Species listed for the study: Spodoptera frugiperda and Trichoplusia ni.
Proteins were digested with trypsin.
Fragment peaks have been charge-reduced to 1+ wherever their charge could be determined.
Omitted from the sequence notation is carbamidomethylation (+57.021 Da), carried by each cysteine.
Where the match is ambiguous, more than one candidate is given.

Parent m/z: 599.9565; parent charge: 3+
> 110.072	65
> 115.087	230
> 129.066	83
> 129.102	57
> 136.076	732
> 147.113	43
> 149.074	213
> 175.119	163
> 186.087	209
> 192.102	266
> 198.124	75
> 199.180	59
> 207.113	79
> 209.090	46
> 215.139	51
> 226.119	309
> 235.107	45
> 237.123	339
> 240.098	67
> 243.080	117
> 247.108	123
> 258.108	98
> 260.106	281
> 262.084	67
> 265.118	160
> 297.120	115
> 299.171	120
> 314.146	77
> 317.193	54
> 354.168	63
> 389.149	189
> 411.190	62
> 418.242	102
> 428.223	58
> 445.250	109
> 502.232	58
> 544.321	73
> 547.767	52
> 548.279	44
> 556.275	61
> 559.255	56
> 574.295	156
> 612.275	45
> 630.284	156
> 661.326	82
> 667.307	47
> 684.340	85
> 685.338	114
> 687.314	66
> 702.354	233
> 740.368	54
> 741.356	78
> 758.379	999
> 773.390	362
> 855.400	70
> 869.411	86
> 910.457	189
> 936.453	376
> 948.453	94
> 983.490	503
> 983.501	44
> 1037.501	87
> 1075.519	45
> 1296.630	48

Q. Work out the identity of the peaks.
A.
y1-H2O	129.102
y1	147.113
internal PGA	226.119
b2-NH3	243.080
b2	260.106
internal LGQ	299.171
internal GQQ	314.146
b3	389.149
y3	418.242
b4	502.232
y10-NH3^2+	547.767
y10^2+	556.275
b5	559.255
internal PGADRD	612.275
y6	661.326
b6	687.314
y7-H2O	740.368
y7-NH3	741.356
y7	758.379
y8-NH3	869.411
y9	983.490
y12	1296.630

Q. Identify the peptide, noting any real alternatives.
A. MQELGQQPQPGADRDK [high]

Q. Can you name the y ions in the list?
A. y1, y3, y6, y7, y9, y10 and y12.

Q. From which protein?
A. Tetratricopeptide repeat protein 14 homolog isoform X1 (LOC118273012, A0A9R0D9L1, Spodoptera frugiperda), residues 626 to 641; number of other genes with the same peptide: 3.

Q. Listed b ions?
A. b2, b3, b4, b5 and b6.